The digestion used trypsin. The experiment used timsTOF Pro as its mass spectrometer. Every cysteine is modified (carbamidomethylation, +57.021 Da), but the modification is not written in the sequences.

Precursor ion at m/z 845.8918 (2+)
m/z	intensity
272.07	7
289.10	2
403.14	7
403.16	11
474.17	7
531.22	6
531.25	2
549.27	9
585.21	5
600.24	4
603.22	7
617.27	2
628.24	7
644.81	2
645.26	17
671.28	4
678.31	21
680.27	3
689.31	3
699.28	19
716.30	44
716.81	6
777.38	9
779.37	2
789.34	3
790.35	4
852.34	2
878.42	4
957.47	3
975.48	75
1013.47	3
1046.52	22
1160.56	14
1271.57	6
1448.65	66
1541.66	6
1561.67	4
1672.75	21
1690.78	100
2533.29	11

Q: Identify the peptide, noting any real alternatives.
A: IECQNAPTVEECIK 99%

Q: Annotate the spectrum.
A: CQ internal at 289.10; CQN internal at 403.14; b(3) at 403.16; CQNA internal at 474.17; b(4) at 531.22; y(4)-18 at 531.25; y(4) at 549.27; a(5) at 617.27; b(5)-17 at 628.24; y(11)^2 at 644.81; b(5) at 645.26; y(5) at 678.31; b(6)-17 at 699.28; b(6) at 716.30; y(6) at 777.38; y(13)^2 at 789.34; y(7) at 878.42; y(8)-18 at 957.47; y(8) at 975.48; b(9) at 1013.47; y(9) at 1046.52; y(10) at 1160.56; b(11) at 1271.57; y(12) at 1448.65; parent at 1690.78